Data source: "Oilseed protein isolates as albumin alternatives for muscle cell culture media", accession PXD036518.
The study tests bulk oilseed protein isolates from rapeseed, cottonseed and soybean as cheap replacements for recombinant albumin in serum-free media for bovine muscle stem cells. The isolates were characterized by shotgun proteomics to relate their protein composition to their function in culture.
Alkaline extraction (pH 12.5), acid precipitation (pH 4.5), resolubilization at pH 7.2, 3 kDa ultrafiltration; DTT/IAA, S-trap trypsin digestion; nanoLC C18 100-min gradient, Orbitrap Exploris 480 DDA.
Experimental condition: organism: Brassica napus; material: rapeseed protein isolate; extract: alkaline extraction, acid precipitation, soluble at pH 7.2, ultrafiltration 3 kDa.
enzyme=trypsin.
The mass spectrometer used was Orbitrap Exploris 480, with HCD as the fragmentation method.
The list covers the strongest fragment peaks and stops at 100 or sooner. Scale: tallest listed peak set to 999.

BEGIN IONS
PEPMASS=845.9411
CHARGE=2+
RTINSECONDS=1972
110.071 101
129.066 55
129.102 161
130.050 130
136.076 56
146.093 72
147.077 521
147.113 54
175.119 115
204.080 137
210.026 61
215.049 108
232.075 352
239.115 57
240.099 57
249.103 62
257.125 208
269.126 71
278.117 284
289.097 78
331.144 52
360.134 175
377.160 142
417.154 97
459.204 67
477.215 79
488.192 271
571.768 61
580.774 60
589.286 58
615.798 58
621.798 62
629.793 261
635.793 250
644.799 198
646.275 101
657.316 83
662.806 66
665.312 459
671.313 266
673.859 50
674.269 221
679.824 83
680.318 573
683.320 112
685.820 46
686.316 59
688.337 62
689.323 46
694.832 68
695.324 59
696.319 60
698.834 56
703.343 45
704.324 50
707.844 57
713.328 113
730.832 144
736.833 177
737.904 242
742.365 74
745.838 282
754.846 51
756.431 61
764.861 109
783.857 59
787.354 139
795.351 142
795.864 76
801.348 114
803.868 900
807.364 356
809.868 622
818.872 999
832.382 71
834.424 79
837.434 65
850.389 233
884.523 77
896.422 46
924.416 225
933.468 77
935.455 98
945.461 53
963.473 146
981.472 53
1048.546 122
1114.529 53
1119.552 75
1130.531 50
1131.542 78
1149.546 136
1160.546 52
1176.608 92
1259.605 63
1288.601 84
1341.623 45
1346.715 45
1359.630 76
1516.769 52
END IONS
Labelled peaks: 175.119: y1, 807.364: y6, 935.455: y7, 1048.546: y8, 1176.608: y9, 1346.715: y11, 673.859: y11^2, 737.904: y12^2, 756.431: b7, 884.523: b8, 1516.769: b13, 837.434: parent-NH3^2, 136.076: Imm-Y
Interpretation: TDKGLQLKPQYEDR
Confidence: 90%
Mods: none | Chemical formula: C73H119N21O25 | Share of listed intensity explained: 10% | Backbone bonds with an ion: 7 of 13 | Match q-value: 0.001 | Precursor neutral mass: 1689.868 Da | Order not shown by the fragments: T1-D2, G4-L5, P9-D13